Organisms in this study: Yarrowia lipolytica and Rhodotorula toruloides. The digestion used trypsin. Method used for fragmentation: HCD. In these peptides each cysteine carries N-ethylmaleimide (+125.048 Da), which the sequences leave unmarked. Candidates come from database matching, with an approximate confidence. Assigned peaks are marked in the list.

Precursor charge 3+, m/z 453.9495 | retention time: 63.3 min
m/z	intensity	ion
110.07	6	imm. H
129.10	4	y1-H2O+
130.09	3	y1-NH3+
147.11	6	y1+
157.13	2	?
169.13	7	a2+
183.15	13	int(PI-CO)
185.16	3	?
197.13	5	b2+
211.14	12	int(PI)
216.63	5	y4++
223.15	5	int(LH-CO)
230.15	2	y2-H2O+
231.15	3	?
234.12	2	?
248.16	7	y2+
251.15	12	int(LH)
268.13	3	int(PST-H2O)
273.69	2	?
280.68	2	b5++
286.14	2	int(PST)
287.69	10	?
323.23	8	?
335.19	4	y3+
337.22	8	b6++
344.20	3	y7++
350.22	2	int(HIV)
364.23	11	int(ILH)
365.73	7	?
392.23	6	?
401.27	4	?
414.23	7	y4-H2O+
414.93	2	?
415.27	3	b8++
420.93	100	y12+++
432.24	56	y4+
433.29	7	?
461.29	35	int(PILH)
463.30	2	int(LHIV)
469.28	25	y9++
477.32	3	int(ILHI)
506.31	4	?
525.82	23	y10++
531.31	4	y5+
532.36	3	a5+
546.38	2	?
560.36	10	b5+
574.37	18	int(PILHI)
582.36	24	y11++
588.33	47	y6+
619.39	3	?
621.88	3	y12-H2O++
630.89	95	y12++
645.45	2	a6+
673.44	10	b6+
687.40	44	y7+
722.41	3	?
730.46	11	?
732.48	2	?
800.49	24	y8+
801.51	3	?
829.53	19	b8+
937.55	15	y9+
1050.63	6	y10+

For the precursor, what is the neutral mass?
1358.827 Da, where the mass equals 3 times (m/z − 1.00728).

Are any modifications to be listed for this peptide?
None to report.

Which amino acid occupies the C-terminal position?
Lysine, written K.

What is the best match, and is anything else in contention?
{"VPILHIVGVPSTK": "99%"}